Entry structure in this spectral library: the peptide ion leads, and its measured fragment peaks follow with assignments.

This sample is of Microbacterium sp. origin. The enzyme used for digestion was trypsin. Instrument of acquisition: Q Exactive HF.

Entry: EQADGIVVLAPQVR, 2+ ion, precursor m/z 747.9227
110.072 7
129.066 33
129.103 8
147.077 5
175.119 21 y(1)
185.091 5
204.134 7
213.160 6 int(IV)
214.157 6
240.097 45 b(2)-H2O
244.093 7 int(ADG)
258.109 17 b(2)
286.139 7 int(DGI)
311.135 16 b(3)-H2O
326.174 6
482.266 6 y(4)-NH3
483.183 20 b(5)-H2O
499.299 34 y(4)
570.337 34 y(5)
658.357 10
666.278 7
683.423 47 y(6)
782.483 49 y(7)
808.360 19
881.557 100 y(8)
907.420 19
973.532 6
1051.667 21 y(10)
1166.681 18 y(11)
1237.725 20 y(12)
Conf.: fairly high

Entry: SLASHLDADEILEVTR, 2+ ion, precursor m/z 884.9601
129.102 8
136.075 8
173.128 25 a(2)
175.119 30 y(1)
201.123 38 b(2)
225.099 20 int(SH)
251.150 8 int(HL)
276.166 8 y(2)
302.525 21
450.242 8
468.255 21 a(5)
478.240 14 b(5)-H2O
496.252 28 b(5)
609.335 13 b(6)
724.364 7 b(7)
730.446 8 y(6)
859.480 10 y(7)
974.504 8 y(8)
1045.552 29 y(9)
1160.580 100 y(10)
1184.667 11
1273.660 85 y(11)
1497.747 8 y(13)
Conf.: high

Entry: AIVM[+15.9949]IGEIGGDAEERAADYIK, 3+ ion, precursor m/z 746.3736
157.133 100 a(2)
159.076 4 int(GE-CO)
166.086 93
169.096 3
169.133 11
171.112 9 int(IG)
175.118 12
183.112 4
185.128 100 b(2)
185.164 5 int(IV-CO)
187.071 10 int(GE)
197.128 4
201.123 3
213.160 4 int(IV)
213.224 5
215.139 4
230.085 22
233.132 33 int(M[+15.9949]I-CO)
239.175 4
247.111 68 int(VM[+15.9949])
249.158 5
260.197 20 y(2)
261.126 17 int(M[+15.9949]I)
266.186 4 b(3)-H2O
284.196 52 b(3)
296.197 3
300.155 19 int(IGE)
312.840 3
318.149 10 int(M[+15.9949]IG)
332.161 6
343.161 3 int(IGGD)
360.195 20 int(IVM[+15.9949])
365.183 5
367.234 3 b(4)-CH4SO
383.191 3
388.190 18
403.233 4
423.260 40 y(3)
431.231 43 b(4)
447.191 9 int(M[+15.9949]IGE)
480.322 4
516.320 4
538.288 3 y(4)
754.865 4
847.400 4 y(16) 2+
847.906 5 y(16) 2+ isotope
877.455 3
904.446 9
972.402 11
1085.477 10
1165.582 11 y(10)
1248.560 10
1249.547 9
1271.531 17
1272.559 9
1337.636 5 y(12)
1384.636 4
1394.646 25 y(13)
1395.682 20
1434.602 5
1435.621 5
1507.745 4 y(14)
1547.697 10
1661.778 5
Conf.: high